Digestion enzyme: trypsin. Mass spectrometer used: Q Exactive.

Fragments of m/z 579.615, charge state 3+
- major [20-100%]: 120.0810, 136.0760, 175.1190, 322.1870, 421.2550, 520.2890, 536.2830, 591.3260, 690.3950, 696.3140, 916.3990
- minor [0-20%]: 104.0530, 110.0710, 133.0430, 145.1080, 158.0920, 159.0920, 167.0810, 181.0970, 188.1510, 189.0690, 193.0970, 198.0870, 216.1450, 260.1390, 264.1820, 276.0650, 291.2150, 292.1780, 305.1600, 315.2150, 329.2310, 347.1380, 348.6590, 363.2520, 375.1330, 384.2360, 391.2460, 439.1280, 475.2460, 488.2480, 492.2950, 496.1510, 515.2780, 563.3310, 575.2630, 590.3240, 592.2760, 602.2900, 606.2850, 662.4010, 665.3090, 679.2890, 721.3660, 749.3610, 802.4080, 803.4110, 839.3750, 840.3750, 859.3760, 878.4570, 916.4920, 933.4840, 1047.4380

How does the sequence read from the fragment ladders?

A precursor at m/z 579.615 with charge 3+ means a neutral mass of 1735.823 Da.

Series: y; read from: C-terminus; start: water plus a proton (19.018):
y1 175.1190: +156.1012 = R
y2 322.1870: +147.0680 = F
y3 421.2550: +99.0680 = V
y4 536.2830: +115.0280 = D
y5 696.3140: +160.0310 = C(+57.02)
y6 859.3760: +163.0620 = Y
y7 916.3990: +57.0230 = G
y8 1047.4380: +131.0390 = M
Delta (MH+ - last y): 689.39 = an open gap

In the b series, reading runs from the N-terminus and begins at a proton (1.007):
b1 292.1780: +291.1707 = F with the terminal +144.10
b2 391.2460: +99.0680 = V
b3 520.2890: +129.0430 = E
b4 591.3260: +71.0370 = A
b5 690.3950: +99.0690 = V
b7 878.4570: +188.0620 = tentatively G + M, or S + T, order unknown

Sequence matched: (itraq4)-FVEAVMGYC(cam)DVFR (theoretical mass 1735.818 Da).

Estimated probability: 99%
Marked peaks:
M immonium 104.0530
F immonium 120.0810
C(cam) immonium 133.0430
Y immonium 136.0760
cleaved tag 145.1080
y1-NH3 158.0920
y1 175.1190
internal MG 189.0690
a1 264.1820
internal C(cam)D 276.0650
b1 292.1780
y2-NH3 305.1600
y2 322.1870
y5++ 348.6590
a2 363.2520
internal C(cam)DV 375.1330
b2 391.2460
y3 421.2550
internal YC(cam)D 439.1280
a3 492.2950
internal GYC(cam)D 496.1510
b3 520.2890
y4 536.2830
a4 563.3310
b4 591.3260
a5 662.4010
y5-NH3 679.2890
b5 690.3950
y5 696.3140
y6 859.3760
b7 878.4570
y7 916.3990
y8 1047.4380